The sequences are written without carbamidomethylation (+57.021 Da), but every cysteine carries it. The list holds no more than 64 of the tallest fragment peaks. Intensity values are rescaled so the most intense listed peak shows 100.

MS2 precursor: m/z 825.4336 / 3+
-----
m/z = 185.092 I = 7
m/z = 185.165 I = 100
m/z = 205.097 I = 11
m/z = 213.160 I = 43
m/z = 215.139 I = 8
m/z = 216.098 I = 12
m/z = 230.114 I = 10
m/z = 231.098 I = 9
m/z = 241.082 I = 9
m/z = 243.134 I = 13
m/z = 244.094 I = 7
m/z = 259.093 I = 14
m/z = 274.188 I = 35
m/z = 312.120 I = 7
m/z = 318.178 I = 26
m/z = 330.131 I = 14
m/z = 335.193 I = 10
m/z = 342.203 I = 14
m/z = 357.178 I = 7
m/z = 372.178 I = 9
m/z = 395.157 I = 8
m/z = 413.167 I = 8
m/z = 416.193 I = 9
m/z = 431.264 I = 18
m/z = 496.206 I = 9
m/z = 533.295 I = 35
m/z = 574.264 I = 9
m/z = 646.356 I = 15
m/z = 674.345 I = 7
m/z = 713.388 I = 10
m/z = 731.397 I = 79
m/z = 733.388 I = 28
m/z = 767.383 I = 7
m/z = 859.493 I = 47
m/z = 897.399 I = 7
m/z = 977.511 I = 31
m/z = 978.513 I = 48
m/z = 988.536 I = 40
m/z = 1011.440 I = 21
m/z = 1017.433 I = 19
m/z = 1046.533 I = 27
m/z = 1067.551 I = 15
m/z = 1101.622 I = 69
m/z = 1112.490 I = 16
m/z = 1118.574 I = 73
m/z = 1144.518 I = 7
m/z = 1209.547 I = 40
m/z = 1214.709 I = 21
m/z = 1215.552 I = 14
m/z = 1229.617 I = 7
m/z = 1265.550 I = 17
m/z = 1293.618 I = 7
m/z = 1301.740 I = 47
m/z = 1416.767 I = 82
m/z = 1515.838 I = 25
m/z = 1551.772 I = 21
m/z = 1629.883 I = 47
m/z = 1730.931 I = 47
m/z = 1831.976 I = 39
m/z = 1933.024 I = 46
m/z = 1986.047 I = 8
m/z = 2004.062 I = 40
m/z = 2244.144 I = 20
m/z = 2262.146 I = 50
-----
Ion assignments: 335.193 -> y3 +STK; 533.295 -> y5 +PT; 731.397 -> y7 +PT; 859.493 -> y8 +K; 988.536 -> y9 +E; 1101.622 -> y10 +L; 1214.709 -> y11 +I; 1301.740 -> y12 +S; 1416.767 -> y13 +D; 1515.838 -> y14 +V; 1629.883 -> y15 +N; 1730.931 -> y16 +T; 1831.976 -> y17 +T; 1933.024 -> y18 +T; 2004.062 -> y19 +A; 2262.146 -> y21 +EE; 213.160 -> b2 +VI; 342.203 -> b3 +E; 713.388 -> y7-H2O; 1986.047 -> y19-H2O; 2244.144 -> y21-H2O; 185.165 -> a2; 215.139 -> internal-IE-CO; 216.098 -> internal-TN; 231.098 -> internal-EE-CO; 241.082 -> internal-EE-H2O; 243.134 -> internal-IE; 259.093 -> internal-EE; 312.120 -> internal-EEA-H2O; 330.131 -> internal-EEA; 372.178 -> internal-IEE
Sequence: VIEEATTTNVDSILEKPTPTSTK, firm
PTMs: none | Chemical formula: C106H180N26O41 | Monoisotopic mass: 2473.2799 Da | Precursor error: -0.4 ppm | Backbone bonds with an ion: 17 of 22 | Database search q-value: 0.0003 | Protein's organism: Saccharomyces cerevisiae | Precursor neutral mass: 2473.279 Da | Order taken from the database: V1-I2, P17-T18, P19-T20, S21-K23

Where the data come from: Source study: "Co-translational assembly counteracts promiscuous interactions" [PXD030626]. The sample comes from Saccharomyces cerevisiae. Sample details: material: affinity pull-down eluate. Proteins were subjected to digestion with trypsin. Recorded on Orbitrap Fusion Lumos. Fragments with a clear isotope pattern were recalculated as singly charged ions.